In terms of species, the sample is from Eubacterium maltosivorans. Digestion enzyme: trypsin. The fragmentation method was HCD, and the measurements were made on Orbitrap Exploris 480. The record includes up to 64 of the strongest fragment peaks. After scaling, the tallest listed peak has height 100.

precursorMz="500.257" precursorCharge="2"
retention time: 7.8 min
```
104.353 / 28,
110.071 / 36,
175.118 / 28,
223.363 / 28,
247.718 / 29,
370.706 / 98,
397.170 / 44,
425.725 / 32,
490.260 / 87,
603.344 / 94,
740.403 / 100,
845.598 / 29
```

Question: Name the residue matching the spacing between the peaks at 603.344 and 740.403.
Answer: A residue mass of 137.059, that of histidine (H), matches the observed gap of 137.059.

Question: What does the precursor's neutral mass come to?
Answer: Take the m/z, subtract 1.00728, multiply what remains by 2, and you get 998.499 Da.

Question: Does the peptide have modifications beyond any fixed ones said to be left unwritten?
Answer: Nope.

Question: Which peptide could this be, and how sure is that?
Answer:
* MQHLTVDR - secure

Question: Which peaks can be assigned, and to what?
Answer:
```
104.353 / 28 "?",
110.071 / 36 "imm. H",
175.118 / 28 "y1",
223.363 / 28 "?",
247.718 / 29 "?",
370.706 / 98 "y6²⁺",
397.170 / 44 "b3",
425.725 / 32 "y7-H2O²⁺",
490.260 / 87 "y4",
603.344 / 94 "y5",
740.403 / 100 "y6",
845.598 / 29 "?"
```